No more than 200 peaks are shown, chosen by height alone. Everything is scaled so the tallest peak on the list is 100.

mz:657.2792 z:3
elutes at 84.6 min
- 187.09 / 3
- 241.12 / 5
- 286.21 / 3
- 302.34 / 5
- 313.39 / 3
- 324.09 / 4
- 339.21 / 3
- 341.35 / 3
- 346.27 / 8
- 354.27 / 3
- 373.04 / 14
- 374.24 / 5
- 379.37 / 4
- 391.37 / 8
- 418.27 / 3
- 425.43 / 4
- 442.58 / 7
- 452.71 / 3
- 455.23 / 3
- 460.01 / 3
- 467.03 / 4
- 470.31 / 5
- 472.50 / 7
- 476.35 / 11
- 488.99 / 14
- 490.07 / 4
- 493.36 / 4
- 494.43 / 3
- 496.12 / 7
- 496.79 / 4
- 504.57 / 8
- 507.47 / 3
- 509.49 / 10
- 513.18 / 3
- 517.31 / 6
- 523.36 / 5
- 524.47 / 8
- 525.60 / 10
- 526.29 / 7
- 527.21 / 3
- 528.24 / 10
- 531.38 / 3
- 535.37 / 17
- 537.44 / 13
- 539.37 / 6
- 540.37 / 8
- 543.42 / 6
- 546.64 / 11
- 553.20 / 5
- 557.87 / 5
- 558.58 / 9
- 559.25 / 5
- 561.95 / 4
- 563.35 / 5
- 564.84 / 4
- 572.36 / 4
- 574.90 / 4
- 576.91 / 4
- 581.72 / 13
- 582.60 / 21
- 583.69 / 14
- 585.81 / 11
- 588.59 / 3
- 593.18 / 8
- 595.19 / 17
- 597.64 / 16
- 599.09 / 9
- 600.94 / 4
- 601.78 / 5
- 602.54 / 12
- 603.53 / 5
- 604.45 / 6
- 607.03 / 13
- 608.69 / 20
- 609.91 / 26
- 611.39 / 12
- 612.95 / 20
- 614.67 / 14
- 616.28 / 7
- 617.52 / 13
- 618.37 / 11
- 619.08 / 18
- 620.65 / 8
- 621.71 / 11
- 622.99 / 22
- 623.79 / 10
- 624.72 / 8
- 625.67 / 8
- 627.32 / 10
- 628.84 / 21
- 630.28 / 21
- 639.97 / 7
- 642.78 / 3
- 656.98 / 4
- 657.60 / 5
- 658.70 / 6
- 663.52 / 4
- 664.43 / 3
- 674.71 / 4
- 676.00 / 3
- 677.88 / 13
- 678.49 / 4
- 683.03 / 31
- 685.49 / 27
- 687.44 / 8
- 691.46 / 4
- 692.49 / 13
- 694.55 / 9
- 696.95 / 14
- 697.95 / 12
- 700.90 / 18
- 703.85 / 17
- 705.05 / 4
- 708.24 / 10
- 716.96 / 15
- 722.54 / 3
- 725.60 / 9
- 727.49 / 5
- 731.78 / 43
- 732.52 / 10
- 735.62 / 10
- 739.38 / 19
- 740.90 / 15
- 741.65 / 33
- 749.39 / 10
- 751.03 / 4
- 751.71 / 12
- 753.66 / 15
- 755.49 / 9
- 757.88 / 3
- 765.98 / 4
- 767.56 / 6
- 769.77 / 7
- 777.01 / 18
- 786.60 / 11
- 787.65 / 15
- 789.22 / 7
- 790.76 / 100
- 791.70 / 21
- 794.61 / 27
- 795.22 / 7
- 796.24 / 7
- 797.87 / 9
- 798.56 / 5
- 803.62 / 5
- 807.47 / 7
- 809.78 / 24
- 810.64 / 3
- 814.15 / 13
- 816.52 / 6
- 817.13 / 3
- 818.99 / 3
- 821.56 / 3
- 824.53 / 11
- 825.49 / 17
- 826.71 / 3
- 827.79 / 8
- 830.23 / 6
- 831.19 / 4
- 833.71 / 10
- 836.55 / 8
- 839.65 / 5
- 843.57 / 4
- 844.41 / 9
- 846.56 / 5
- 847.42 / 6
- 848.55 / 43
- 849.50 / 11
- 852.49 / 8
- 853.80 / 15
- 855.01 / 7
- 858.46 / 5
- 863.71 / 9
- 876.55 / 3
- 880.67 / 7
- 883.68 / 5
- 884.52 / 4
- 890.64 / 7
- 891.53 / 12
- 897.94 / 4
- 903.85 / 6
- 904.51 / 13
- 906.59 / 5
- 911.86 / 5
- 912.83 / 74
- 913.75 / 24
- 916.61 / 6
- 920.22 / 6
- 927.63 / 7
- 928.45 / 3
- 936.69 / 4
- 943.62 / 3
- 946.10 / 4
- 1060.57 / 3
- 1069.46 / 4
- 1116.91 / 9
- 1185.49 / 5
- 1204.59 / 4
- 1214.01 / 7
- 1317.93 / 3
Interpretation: RTDDHEEWFTYVDEQ (highly likely)
PTMs: none
Calculated mass: 1968.8126 Da
Error: +1.6 ppm
Share of listed intensity explained: 16%
Bond coverage: 5 of 14
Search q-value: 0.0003
Protein: Branched-chain-amino-acid aminotransferase (ilvE, A0A6C0URC7)
Stretches of unproven order: R1-D4, H5-W8, F9-Y11, D13-E14
Annotated peaks: 535.37 (b8++) | 608.69 (b9++ or b14+++) | 731.78 (b11-H2O++) | 740.90 (b11++) | 741.65 (y11++) | 790.76 (b12++) | 912.83 (b14++)

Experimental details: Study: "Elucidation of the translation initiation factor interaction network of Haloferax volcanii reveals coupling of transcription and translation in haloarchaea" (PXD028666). Sampled organism(s): Haloferax volcanii. Sample conditions: material: cytoplasmic extract, nickel affinity eluate; extract: His6-tag co-affinity isolation, tryptic digest. Proteins were digested with trypsin. Spectra were recorded on LTQ Orbitrap Velos using CID fragmentation. The fragment scans are low resolution (about ±0.5 m/z).